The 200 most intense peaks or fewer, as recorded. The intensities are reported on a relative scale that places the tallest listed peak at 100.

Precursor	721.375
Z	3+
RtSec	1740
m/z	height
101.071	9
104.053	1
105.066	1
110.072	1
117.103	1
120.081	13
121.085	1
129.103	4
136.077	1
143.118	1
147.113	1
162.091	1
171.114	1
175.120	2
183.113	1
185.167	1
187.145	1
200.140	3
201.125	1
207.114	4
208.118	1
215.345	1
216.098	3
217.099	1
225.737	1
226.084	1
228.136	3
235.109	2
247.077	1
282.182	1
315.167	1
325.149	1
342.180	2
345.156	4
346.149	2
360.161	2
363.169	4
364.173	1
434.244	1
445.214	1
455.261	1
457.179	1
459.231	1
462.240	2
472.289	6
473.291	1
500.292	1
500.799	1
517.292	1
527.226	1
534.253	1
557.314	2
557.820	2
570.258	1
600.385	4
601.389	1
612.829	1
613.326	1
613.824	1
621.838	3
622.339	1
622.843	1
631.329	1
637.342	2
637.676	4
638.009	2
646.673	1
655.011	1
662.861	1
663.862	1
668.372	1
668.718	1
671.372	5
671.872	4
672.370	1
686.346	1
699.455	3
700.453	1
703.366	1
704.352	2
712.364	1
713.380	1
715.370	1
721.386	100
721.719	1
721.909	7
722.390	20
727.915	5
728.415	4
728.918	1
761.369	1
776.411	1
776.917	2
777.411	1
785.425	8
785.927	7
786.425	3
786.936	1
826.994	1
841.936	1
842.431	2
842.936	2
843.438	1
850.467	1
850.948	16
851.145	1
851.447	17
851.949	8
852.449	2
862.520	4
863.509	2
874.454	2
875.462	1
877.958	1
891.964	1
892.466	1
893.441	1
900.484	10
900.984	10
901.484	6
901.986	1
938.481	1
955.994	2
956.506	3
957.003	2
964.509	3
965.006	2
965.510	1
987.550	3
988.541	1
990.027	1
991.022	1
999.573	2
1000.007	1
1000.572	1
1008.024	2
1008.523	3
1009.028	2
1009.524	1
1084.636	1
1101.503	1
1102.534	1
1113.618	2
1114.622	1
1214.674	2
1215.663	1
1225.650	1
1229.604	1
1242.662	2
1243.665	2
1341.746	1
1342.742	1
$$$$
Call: FSQVMDLVENHYVKPVTR, confident
Modifications: none | Formula: C97H152N26O28S | Theoretical neutral mass: 2161.0990 Da | Precursor neutral mass: 2161.103 Da | Order not shown by the fragments: P15-T17
Fragment matches:
ion	m/z
y1	175.120
y4	472.289
y5	600.385
y6	699.455
y7	862.520
y8	999.573
y8^2	500.292
y9	1113.618
y9^2	557.314
y10	1242.662
y10^2	621.838
y11	1341.746
y11^2	671.372
y12^2	727.915
y13^2	785.425
y14^2	850.948
y15^2	900.484
y16^2	964.509
y17^2	1008.024
b2	235.109
b3	363.169
b4	462.240
y4-NH3	455.261
y4-NH3^2	228.136
y10-NH3	1225.650
y10-H2O^2	612.829
y10-NH3^2	613.326
y11-NH3^2	662.861
y13-H2O^2	776.411
y13-NH3^2	776.917
y14-H2O^2	841.936
y14-NH3^2	842.431
y15-NH3^2	891.964
y16-NH3^2	955.994
b2-H2O	217.099
b3-H2O	345.156
b4-NH3	445.214
a2	207.114
a4	434.244
precursor-H2O^3	715.370
int. VT-H2O	183.113
int. VT	201.125
int. SQ	216.098
int. MD	247.077
int. SQV	315.167
int. MDL	360.161
int. VMDL	459.231
immonium Q	101.071
immonium M	104.053
immonium H	110.072
immonium F	120.081
immonium Y	136.077
immonium F iso1	121.085
a2 iso1	208.118
b3 iso1	364.173
y4 iso1	473.291
y9^2 iso1	557.820
y5 iso1	601.389
y10-NH3^2 iso1	613.824
y10^2 iso1	622.339
y10^2 iso2	622.843
y11^2 iso1	671.872
y11^2 iso2	672.370
y6 iso1	700.453
y12^2 iso1	728.415
y12^2 iso2	728.918
y13^2 iso1	785.927
y13^2 iso2	786.425
y14-NH3^2 iso1	842.936
y14-NH3^2 iso2	843.438
y14^2 iso1	851.447
y14^2 iso2	851.949
y14^2 iso3	852.449
y15-NH3^2 iso1	892.466
y15^2 iso1	900.984
y15^2 iso2	901.484
y15^2 iso3	901.986
y16^2 iso1	965.006
y16^2 iso2	965.510
y8 iso1	1000.572
y17^2 iso1	1008.523
y17^2 iso2	1009.028
y17^2 iso3	1009.524
y9 iso1	1114.622
y10 iso1	1243.665
y11 iso1	1342.742
Probably co-isolated: VQNILIDDDVAVK/2 at m/z 721.40, with y1 147.113, b3 342.180, y7 761.369, y8 874.454, y11 1214.674

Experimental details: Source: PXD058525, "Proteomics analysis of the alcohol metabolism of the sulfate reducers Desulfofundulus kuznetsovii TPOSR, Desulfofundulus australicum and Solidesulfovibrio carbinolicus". Experimental condition: material: cells; genotype: wild type; treatment: electron donor: methanol; dose: 20 mM; medium: sulfate basal medium with cobalt and vitamin B12; time: mid-exponential phase. The peptides come from proteins digested with trypsin. Acquired on Orbitrap Exploris 480 with HCD.